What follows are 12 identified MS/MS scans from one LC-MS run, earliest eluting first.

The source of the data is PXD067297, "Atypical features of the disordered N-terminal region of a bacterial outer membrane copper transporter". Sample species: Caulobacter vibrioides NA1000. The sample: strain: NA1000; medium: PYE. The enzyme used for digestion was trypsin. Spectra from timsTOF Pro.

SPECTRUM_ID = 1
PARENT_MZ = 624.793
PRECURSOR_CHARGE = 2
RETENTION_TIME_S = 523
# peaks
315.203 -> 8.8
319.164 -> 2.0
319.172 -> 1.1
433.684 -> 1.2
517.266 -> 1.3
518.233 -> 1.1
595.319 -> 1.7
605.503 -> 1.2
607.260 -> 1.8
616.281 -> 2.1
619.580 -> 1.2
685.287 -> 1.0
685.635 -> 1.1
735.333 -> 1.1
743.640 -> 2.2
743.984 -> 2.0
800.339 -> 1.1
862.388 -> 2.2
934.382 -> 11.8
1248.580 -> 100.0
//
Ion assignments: y3+ (315.203), y5+ (517.266), y7+ (735.333), b8+ (934.382), precursor-NH3++ (616.281), precursor+ (1248.580)
Possible identities:
* YRGHSMSDPAK (90%)

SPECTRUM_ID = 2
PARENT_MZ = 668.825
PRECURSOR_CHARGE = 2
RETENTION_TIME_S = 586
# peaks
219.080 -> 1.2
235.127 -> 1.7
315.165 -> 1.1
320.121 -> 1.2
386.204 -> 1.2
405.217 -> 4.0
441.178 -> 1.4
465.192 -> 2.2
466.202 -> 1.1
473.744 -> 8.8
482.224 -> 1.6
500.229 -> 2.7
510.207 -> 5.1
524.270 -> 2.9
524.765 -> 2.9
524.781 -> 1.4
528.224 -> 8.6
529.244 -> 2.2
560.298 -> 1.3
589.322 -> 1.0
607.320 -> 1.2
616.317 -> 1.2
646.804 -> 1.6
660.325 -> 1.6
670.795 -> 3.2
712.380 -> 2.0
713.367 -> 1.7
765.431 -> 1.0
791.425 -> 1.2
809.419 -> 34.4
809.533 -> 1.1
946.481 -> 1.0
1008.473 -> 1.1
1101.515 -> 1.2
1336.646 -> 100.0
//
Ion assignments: y6+ (712.380), y7+ (809.419), y7++ (405.217), y8+ (946.481), y8++ (473.744), y9++ (524.270), b2+ (219.080), b5+ (528.224), y7-H2O+ (791.425), b5-H2O+ (510.207), a5+ (500.229), precursor+ (1336.646)
Possible identities:
* SMATHPPTTTHR (90%)

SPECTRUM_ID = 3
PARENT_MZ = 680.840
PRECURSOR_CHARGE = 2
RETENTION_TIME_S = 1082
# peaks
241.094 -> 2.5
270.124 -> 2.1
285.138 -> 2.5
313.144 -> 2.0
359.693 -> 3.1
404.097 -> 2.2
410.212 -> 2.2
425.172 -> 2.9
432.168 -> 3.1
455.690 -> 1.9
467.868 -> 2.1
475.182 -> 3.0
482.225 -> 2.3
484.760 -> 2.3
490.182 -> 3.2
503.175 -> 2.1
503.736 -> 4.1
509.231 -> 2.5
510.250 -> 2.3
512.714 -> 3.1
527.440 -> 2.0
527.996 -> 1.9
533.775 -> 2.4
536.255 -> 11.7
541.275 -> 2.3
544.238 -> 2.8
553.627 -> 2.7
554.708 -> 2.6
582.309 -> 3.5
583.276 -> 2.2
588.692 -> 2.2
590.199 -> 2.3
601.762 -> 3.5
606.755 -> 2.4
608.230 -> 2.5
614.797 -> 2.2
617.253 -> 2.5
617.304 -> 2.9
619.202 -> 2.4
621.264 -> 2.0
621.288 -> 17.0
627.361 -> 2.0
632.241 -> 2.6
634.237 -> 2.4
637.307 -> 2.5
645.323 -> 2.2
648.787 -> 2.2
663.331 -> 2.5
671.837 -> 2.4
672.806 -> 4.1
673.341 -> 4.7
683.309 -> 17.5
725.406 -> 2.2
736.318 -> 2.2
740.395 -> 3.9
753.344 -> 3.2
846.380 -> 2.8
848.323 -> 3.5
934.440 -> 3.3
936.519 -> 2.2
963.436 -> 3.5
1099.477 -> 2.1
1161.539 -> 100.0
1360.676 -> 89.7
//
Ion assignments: y5+ (621.288), y6+ (736.318), y8+ (963.436), y8++ (482.225), y10+ (1161.539), y11++ (645.323), b7+ (740.395), b10-H2O++ (541.275), precursor-H2O++ (671.837), precursor+ (1360.676), internal-DPDF (475.182)
Possible identities:
* AKPTVQDPDFDK (90%)

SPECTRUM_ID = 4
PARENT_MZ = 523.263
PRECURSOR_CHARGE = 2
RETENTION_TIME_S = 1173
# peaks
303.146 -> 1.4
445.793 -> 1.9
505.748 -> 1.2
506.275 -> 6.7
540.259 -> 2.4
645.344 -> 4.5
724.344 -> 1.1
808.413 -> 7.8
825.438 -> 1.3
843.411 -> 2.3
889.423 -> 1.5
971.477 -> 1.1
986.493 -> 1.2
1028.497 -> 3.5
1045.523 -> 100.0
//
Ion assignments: y4+ (506.275), y6+ (825.438), b4+ (540.259), b6+ (724.344), y5-NH3+ (645.344), y6-NH3+ (808.413), y7-NH3+ (971.477), precursor+ (1045.523)
Possible identities:
* GYYRPSFR (90%)

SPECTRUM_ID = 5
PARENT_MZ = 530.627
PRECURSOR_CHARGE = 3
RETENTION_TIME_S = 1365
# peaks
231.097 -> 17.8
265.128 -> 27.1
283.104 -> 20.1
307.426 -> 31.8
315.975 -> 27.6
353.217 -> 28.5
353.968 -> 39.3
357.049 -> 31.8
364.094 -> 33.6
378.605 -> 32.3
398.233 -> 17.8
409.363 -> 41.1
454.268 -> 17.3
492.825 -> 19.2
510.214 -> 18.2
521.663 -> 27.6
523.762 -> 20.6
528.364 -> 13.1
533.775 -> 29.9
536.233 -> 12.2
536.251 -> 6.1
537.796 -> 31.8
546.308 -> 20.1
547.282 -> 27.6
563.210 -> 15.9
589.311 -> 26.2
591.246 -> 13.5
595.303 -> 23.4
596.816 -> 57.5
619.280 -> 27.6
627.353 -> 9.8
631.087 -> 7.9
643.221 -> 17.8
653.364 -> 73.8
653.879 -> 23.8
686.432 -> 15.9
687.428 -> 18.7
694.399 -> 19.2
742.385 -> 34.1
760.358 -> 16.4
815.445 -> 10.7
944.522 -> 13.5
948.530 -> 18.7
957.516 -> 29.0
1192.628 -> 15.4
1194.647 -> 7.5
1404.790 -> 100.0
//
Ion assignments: y4+ (528.364), y6+ (686.432), y8+ (944.522), y10+ (1192.628), y10++ (596.816), y11++ (653.364), y12+ (1404.790), b4+ (398.233)
Possible identities:
* ANVLTFEEGTPKRK (90%)

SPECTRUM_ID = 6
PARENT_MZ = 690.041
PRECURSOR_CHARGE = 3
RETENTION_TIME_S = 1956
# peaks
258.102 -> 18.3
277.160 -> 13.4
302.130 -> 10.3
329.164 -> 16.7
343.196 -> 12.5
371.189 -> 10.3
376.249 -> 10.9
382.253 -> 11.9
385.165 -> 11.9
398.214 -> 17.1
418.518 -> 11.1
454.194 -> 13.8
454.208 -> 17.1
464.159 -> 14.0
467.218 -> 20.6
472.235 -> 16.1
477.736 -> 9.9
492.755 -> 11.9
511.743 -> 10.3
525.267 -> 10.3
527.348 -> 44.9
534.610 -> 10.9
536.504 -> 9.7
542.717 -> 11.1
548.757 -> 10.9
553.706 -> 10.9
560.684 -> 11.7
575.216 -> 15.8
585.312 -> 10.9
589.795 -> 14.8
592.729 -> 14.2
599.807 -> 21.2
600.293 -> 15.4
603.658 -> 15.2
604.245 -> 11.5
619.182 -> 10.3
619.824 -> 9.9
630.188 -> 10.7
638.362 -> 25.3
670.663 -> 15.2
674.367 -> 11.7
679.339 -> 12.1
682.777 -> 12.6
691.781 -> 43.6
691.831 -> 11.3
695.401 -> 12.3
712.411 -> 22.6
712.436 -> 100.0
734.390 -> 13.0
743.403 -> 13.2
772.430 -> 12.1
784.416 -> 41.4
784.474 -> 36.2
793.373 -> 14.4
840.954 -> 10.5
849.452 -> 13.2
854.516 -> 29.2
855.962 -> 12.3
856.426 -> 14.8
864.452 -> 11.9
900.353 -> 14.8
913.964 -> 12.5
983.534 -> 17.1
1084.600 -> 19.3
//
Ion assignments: y5+ (527.348), y7+ (712.436), y9+ (854.516), y10+ (983.534), y11+ (1084.600), y17++ (849.452), b3+ (371.189), b5+ (585.312), b7+ (784.416), y7-NH3+ (695.401), y17-NH3++ (840.954), b6-H2O+ (638.362), a3+ (343.196), internal-EQLT (472.235)
Possible identities:
* IEQLTAQAETEAAGQPAVIK (90%)

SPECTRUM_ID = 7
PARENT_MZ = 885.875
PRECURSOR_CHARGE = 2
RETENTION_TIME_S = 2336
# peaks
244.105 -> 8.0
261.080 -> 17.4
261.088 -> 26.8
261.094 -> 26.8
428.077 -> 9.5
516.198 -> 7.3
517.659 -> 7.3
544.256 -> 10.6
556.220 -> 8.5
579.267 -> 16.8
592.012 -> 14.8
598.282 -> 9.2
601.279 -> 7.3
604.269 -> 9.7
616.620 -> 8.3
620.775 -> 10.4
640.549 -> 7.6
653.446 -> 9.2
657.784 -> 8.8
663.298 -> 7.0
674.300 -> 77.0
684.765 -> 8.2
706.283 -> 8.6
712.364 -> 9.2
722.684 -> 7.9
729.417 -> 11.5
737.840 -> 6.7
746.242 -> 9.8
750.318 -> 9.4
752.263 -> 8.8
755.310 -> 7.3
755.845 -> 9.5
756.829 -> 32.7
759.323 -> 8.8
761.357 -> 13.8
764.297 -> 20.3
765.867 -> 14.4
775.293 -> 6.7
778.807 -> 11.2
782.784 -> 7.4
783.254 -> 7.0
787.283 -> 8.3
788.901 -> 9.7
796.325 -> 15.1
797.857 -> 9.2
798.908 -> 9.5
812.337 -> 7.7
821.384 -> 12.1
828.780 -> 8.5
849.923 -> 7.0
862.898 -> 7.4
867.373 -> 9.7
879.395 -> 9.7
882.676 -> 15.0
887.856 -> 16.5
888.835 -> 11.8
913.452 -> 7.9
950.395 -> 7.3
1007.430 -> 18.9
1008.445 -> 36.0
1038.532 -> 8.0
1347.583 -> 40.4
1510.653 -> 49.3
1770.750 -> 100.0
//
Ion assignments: y6+ (663.298), y7+ (750.318), y9+ (1007.430), y12+ (1347.583), y12++ (674.300), y13+ (1510.653), y13++ (755.845), b2+ (261.088), b6+ (764.297), b7+ (950.395)
Possible identities:
* MEYPGWWASNEDASK (90%)

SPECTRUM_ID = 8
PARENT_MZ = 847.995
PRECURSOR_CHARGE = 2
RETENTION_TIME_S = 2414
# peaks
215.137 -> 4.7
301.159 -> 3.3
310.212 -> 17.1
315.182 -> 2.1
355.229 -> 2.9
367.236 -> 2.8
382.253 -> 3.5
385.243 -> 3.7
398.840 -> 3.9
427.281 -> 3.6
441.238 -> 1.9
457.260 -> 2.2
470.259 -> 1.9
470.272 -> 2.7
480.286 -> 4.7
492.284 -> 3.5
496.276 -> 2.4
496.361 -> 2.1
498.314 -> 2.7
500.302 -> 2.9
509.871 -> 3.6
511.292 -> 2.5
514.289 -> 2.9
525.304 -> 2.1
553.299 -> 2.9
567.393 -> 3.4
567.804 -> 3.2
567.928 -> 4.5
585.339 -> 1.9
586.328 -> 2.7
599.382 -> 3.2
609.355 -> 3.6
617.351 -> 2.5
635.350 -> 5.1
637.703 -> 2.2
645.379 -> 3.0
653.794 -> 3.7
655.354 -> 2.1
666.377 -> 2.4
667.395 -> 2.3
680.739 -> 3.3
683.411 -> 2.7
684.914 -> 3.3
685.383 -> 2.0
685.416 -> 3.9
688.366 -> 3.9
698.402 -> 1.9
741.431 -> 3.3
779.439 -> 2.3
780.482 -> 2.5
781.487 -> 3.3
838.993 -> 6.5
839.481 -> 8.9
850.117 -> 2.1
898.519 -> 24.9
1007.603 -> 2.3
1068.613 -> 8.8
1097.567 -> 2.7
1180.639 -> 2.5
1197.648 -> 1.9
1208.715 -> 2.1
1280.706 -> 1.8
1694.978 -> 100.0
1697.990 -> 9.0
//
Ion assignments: y6+ (688.366), y10+ (1068.613), y11+ (1197.648), b2+ (215.137), b10+ (1007.603), y8-NH3++ (441.238), b3-H2O+ (310.212), b6-H2O+ (609.355), b7-H2O+ (666.377), internal-TLVA (385.243)
Possible identities:
* LTLVAEGLPLAQADRK (90%)

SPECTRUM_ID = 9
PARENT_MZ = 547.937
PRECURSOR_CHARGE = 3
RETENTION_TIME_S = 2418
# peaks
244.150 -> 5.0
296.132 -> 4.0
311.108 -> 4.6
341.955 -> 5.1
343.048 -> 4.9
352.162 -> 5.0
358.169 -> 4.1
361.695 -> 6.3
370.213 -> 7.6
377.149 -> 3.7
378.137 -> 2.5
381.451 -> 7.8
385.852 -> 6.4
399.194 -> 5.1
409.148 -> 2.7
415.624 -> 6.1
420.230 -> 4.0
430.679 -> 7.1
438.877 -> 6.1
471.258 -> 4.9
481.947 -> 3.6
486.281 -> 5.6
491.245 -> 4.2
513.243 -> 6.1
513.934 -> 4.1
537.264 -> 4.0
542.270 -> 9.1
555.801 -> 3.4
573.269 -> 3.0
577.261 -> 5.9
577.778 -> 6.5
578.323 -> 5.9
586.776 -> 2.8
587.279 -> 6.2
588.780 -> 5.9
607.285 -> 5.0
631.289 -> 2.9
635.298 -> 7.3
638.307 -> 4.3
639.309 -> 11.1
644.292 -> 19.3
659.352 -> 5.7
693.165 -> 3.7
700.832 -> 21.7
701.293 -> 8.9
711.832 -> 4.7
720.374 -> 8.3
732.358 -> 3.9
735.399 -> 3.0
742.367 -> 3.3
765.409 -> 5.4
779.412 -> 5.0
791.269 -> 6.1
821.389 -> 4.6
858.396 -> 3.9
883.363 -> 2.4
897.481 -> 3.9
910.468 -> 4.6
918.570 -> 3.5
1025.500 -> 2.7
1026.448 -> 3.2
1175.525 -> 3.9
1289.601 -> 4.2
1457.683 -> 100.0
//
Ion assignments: y5+ (491.245), y6+ (638.307), y9+ (910.468), y10+ (1025.500), y10++ (513.243), y11++ (586.776), y12++ (644.292), y13++ (700.832), y14+ (1457.683), b7+ (732.358), y11-H2O++ (577.778), y12-H2O++ (635.298), b9-H2O+ (858.396), precursor-NH3+++ (542.270)
Possible identities:
* AIGLDFDGSKFGMGAR (99%)

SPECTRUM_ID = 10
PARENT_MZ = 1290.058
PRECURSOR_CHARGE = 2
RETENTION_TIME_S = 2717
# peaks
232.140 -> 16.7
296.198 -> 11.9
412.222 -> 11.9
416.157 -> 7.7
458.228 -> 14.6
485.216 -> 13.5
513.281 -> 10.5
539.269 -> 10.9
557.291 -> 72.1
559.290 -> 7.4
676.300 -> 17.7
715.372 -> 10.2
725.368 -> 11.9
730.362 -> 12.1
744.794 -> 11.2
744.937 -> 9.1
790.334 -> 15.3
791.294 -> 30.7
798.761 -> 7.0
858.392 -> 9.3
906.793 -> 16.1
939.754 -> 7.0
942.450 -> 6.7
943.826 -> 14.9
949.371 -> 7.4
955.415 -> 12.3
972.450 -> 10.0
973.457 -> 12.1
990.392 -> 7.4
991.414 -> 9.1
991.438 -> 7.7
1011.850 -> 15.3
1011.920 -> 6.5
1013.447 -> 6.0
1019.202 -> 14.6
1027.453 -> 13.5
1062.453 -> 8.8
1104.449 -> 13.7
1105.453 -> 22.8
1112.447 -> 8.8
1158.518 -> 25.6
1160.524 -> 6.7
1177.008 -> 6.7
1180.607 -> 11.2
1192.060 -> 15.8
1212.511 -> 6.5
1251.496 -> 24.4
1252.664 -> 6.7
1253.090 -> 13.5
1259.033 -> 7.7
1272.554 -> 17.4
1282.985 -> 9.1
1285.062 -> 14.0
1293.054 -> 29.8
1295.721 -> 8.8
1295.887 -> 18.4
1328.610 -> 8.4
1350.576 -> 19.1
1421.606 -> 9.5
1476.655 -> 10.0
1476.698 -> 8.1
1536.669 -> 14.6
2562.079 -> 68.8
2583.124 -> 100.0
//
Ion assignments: y2+ (232.140), y6+ (676.300), y10+ (1104.449), y11+ (1251.496), y12+ (1350.576), y13+ (1421.606), y14+ (1536.669), y18++ (1011.920), b4+ (458.228), b5+ (557.291), b7+ (858.392), b8+ (972.450), b10+ (1158.518), b12+ (1328.610), b6-H2O+ (725.368), b8-NH3+ (955.415), b11-NH3+ (1212.511), internal-WDN (416.157), b8+ iso1 (973.457)
Possible identities:
* LDQTVWDNADAVFDPTDEDEAGR (99%)

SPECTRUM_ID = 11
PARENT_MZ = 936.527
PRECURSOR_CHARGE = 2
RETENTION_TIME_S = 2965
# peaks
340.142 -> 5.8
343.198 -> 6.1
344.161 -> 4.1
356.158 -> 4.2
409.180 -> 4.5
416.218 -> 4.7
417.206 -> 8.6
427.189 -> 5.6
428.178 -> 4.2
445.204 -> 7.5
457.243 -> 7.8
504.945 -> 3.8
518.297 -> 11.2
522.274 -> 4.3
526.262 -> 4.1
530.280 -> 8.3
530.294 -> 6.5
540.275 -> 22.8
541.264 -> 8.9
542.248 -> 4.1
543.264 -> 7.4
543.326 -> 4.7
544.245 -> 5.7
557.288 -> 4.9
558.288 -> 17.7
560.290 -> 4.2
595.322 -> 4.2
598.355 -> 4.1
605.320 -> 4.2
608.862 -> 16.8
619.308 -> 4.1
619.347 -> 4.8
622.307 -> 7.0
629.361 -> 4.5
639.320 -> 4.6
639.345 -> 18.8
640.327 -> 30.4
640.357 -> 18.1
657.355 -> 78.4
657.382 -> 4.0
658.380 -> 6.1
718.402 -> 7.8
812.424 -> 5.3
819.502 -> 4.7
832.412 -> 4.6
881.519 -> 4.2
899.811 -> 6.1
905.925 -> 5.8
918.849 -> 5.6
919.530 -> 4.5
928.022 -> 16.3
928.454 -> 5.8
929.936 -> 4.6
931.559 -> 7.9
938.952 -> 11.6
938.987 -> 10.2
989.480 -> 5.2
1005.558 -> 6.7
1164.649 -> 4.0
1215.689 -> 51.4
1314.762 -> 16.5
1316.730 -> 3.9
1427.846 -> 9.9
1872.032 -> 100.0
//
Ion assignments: y4+ (518.297), y5+ (619.347), y6+ (718.402), y9+ (1005.558), y11+ (1215.689), y12+ (1314.762), y13+ (1427.846), b5+ (445.204), b6+ (558.288), b7+ (657.355), b4-H2O+ (356.158), b5-H2O+ (427.189), b5-NH3+ (428.178), b6-H2O+ (540.275), b6-NH3+ (541.264), b7-H2O+ (639.345), b7-NH3+ (640.327), a5+ (417.206), a6+ (530.294), a7+ (629.361), precursor+ (1872.032), internal-TGAI (343.198)
Possible identities:
* TNTGAIVPLSTVVTTELR (90%)

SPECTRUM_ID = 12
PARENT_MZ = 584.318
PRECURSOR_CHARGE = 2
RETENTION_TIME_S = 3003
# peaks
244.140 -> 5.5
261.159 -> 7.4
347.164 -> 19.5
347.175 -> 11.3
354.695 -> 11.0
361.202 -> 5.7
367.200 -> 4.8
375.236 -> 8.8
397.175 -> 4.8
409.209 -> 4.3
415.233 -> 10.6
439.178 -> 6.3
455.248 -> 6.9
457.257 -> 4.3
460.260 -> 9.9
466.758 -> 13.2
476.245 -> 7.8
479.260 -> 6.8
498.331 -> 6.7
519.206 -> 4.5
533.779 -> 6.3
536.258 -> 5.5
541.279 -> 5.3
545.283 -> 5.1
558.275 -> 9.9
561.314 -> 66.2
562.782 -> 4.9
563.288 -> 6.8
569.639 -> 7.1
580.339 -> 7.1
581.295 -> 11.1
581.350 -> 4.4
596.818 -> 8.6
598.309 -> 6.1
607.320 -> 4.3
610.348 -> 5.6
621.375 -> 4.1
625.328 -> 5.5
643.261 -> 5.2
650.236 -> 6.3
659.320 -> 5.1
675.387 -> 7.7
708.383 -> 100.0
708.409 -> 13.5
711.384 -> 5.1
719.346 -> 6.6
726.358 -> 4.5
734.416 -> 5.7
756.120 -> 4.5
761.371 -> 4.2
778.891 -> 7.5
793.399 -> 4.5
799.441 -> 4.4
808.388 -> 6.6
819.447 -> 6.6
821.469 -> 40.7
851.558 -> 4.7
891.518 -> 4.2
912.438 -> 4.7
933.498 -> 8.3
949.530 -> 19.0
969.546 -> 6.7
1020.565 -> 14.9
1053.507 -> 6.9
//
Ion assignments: y3+ (375.236), y4+ (561.314), y5+ (708.383), y5++ (354.695), y6+ (821.469), y7+ (949.530), y8+ (1020.565), b3+ (347.175), b4+ (460.260), b5+ (607.320), b6+ (793.399), y2-H2O+ (244.140), y7-NH3++ (466.758), internal-LF (261.159)
Possible identities:
* FAQLFWLSR (99%)